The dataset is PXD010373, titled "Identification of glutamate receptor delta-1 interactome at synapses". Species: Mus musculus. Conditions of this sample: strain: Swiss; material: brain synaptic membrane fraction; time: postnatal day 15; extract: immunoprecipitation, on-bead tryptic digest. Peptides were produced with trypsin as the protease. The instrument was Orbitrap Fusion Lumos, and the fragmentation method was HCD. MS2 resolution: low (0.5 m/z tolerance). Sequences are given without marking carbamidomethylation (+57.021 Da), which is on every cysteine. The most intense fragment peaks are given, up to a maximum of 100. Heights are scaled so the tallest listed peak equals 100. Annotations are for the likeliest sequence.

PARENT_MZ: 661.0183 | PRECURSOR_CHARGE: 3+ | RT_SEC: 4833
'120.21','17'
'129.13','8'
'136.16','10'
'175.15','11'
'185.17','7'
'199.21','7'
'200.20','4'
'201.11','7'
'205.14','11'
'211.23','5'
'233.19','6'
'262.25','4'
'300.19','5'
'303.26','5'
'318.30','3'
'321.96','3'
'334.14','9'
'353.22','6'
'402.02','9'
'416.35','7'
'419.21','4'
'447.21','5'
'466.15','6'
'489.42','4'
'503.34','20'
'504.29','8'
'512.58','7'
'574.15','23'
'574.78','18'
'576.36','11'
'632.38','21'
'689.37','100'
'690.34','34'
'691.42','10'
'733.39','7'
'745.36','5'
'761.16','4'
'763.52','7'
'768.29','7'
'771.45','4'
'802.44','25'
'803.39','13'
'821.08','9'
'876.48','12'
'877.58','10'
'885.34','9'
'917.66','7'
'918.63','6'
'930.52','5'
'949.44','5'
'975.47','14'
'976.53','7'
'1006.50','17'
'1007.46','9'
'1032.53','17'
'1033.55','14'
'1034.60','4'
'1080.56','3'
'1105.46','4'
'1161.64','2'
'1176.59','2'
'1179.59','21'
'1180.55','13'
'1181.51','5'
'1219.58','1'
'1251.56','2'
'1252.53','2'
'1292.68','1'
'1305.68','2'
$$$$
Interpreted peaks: 175.15 (y_1+); 205.14 (b_2+); 303.26 (y_2+); 334.14 (b_3+); 402.02 (y_7++); 416.35 (y_3+); 419.21 (a_4+); 447.21 (b_4+); 503.34 (y_4+); 504.29 (y_4+ isotope); 632.38 (y_5+); 689.37 (y_6+); 690.34 (y_6+ isotope); 802.44 (y_7+); 803.39 (y_7+ isotope); 876.48 (b_8+); 917.66 (y_17++); 949.44 (y_8+); 975.47 (b_9+); 976.53 (b_9+ isotope); 1006.50 (y_9+); 1007.46 (y_9+ isotope); 1032.53 (b_10+); 1033.55 (b_10+ isotope); 1105.46 (y_10+); 1161.64 (b_11-H2O+); 1176.59 (y_11+); 1179.59 (b_11+); 1180.55 (b_11+ isotope); 1292.68 (b_12+); 1305.68 (y_12+)
Possible identities:
- FGEITKEAVGFLGESLQR (prob. 99%)
Mods: none
Calculated mass: 1980.0316 Da
Mass error: +0.7 ppm
Intensity explained: 62%
From protein: FRY like transcription coactivator (Fryl, F8VQ05)
Location: 2721-2738
Species: Mus musculus
Observed mass: 1980.033 Da
Residues the ladder does not order: T5-K6